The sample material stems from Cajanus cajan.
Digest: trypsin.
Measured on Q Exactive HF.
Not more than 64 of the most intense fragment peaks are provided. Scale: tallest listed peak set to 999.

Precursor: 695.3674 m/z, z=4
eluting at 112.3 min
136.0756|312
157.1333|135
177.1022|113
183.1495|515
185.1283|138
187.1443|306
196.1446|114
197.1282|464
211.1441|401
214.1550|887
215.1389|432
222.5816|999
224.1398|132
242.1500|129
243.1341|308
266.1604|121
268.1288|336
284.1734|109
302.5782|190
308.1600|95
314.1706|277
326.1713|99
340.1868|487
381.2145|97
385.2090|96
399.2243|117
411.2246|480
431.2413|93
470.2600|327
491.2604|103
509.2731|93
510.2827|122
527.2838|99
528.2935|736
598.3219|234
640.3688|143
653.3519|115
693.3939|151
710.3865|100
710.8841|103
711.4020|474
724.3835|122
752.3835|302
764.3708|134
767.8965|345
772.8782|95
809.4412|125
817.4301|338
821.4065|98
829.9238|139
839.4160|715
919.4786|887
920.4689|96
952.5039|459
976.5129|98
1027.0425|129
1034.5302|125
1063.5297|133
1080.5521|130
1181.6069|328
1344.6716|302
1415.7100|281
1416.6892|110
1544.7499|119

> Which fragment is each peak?
284.17 -> y(2) | 431.24 -> y(3) | 528.29 -> y(4) | 752.38 -> y(6) | 839.42 -> y(7) | 952.50 -> y(8) | 1080.55 -> y(9) | 1181.61 -> y(10) | 1344.67 -> y(11) | 1415.71 -> y(12) | 1544.75 -> y(13) | 772.88 -> y(13)++ | 1034.53 -> y(18)++ | 242.15 -> b(2) | 527.28 -> b(5) | 640.37 -> b(6) | 711.40 -> b(7) | 266.16 -> y(2)-H2O | 510.28 -> y(4)-H2O | 821.41 -> y(7)-H2O | 1063.53 -> y(9)-NH3 | 764.37 -> y(13)-NH3++ | 224.14 -> b(2)-H2O | 509.27 -> b(5)-H2O | 693.39 -> b(7)-H2O | 214.16 -> a(2) | 157.13 -> int. LA-CO | 183.15 -> int. IP-CO | 185.13 -> int. LA | 187.14 -> int. TL-CO | 197.13 -> int. TL-H2O | 211.14 -> int. IP | 215.14 -> int. TL | 243.13 -> int. LE | 314.17 -> int. LEA | 340.19 -> int. PLE | 385.21 -> int. ALEA | 399.22 -> int. IPST | 411.22 -> int. APLE | 470.26 -> int. PSTLA | 653.35 -> int. PLEALE | 136.08 -> Y immonium

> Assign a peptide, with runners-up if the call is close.
QIPSTLAPLEALEAYTQISSHPFHK (near certain, 99%)

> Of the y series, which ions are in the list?
y2, y3, y4, y6, y7, y8, y9, y10, y11, y12, y13 and y18.

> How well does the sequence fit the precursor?
Calculation gives m/z 695.3670, hence an error of +0.6 ppm.

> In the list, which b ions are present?
b2, b5, b6 and b7.